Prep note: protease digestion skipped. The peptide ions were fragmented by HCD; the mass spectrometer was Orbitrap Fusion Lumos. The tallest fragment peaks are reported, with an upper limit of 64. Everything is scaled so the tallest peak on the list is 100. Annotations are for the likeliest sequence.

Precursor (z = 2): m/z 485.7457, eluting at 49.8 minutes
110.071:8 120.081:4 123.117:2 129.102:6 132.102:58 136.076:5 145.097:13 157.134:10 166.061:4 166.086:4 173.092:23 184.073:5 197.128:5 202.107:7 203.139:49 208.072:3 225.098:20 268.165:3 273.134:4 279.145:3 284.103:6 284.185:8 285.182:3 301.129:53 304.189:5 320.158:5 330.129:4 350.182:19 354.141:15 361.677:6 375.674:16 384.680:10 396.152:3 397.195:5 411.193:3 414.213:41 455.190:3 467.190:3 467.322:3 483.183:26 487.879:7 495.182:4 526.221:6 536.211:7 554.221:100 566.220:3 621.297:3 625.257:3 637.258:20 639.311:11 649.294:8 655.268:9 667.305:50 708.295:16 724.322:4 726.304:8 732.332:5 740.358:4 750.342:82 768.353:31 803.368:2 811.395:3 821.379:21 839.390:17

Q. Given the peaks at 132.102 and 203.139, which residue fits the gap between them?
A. Peak-to-peak difference 71.037; matches alanine (A), residue mass 71.037.

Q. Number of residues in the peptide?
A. It has 9 residues.

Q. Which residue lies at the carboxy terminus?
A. Leucine or isoleucine, i.e. L/I.

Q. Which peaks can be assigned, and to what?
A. y1 +L 132.102 | y2 +A 203.139 | y3 +T 304.189 | b2 +SH 225.098 | b3 +E 354.141 | b4 +E 483.183 | b5 +A 554.221 | b6 +I 667.305 | b7 +T 768.353 | b7++ 384.680 | b8 +A 839.390 | b5-H2O 536.211 | b6-H2O 649.294 | b7-H2O 750.342 | b7-H2O++ 375.674 | b8-H2O 821.379 | b8-H2O++ 411.193 | a4 455.190 | a6 639.311 | a7 740.358 | a8 811.395 | internal-TA-CO 145.097 | internal-TA 173.092 | internal-EEA 330.129 | internal-HEE 396.152 | internal-HEEA 467.190 | Imm-H 110.071

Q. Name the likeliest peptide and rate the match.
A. SHEEAITAL
Reliability: 0.99
Also possible: none in contention

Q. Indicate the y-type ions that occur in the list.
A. y1, y2 and y3.

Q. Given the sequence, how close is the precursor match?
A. Using the theoretical m/z of 485.7456, one obtains an error of +0.1 ppm.

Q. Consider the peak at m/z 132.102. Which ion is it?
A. Ion y1 is the peak at m/z 132.102: the last residue (L), charge 1+.

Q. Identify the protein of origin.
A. InaD-like protein (PATJ, Q8NI35), residues 1497 to 1505.